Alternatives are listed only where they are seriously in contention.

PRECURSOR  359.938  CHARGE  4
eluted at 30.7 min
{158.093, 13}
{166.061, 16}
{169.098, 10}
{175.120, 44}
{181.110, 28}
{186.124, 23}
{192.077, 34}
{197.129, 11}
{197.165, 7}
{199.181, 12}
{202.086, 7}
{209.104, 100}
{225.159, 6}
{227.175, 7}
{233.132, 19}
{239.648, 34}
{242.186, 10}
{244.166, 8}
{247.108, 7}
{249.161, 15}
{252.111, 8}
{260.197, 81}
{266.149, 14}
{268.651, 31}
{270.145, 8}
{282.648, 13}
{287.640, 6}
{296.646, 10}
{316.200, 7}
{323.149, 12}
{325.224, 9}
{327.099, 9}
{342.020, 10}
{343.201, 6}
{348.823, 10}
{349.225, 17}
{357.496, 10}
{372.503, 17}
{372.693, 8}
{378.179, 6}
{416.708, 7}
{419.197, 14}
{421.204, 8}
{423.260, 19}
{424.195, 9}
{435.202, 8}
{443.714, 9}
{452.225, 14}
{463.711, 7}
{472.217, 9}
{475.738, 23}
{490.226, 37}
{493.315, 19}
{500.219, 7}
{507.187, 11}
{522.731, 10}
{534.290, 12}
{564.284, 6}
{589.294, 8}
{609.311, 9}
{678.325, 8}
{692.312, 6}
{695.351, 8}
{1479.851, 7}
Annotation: 209.104 (b_2), 260.197 (y_2), 181.110 (a_2), 423.260 (y_3), 323.149 (b_3), 534.290 (y_4-17), 242.186 (y_2-18), 296.646 (b_5-17(2+)), 609.311 (b_5), 443.714 (b_7(2+)), 424.195 (b_4), 435.202 (b_7-17(2+)), 378.179 (b_6-17(2+))
Best match: AHNTK[+57.0215]YNQYLK
ID confidence: 90%
Mods: carbamidomethylation on K5
Calculated mass: 1435.7208 Da
Cleavages seen: 7 of 10
Stretches of unproven order: A1-H2, Y6-N7, L10-K11

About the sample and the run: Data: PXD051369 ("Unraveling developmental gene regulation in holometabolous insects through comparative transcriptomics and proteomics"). Species: Bombyx mori. The sample: material: whole animal; time: egg, freshly laid (white); stage: egg. Digested with trypsin. The instrument in this experiment was Orbitrap Exploris 480; ions were fragmented by HCD.